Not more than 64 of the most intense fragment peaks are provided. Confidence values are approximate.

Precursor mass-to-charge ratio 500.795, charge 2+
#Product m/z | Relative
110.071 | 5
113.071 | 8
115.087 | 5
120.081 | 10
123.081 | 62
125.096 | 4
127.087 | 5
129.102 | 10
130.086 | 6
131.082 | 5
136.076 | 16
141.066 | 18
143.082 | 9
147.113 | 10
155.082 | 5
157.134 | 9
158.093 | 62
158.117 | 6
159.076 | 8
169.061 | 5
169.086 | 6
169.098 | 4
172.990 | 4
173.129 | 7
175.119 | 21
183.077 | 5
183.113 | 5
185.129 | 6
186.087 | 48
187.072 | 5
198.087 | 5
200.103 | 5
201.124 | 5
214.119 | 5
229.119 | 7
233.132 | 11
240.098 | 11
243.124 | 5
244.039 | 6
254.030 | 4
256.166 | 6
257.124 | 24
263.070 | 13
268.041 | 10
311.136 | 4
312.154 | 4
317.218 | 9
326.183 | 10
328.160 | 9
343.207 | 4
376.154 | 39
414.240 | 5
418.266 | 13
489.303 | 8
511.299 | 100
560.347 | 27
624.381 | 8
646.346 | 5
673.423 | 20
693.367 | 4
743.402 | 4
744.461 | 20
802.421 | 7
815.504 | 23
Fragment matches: y1 at 147.113 | y3 at 317.218 | y4 at 418.266 | y5 at 489.303 | y7 at 673.423 | y8 at 744.461 | y9 at 815.504 | b2 at 186.087 | b3 at 257.124 | b4 at 328.160 | y1-H2O at 129.102 | y1-NH3 at 130.086 | b2-NH3 at 169.061 | b3-NH3 at 240.098 | b4-NH3 at 311.136 | a2 at 158.093 | internal AAA at 214.119 | internal AAI at 256.166
Best candidate: NAAAIAATGLK (secure, 99%)
Modifications: none; Monoisotopic mass: 999.5713 Da; Backbone bonds with an ion: 7 of 10; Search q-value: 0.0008; Measured neutral mass: 999.575 Da

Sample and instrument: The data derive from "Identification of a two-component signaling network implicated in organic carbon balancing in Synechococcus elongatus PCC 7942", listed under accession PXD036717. Sample: Synechococcus elongatus PCC 7942 = FACHB-805. Proteins were subjected to digestion with trypsin. The instrument was Q Exactive. The peak lists were processed by MaxQuant, which moves fragments of known charge to their 1+ m/z.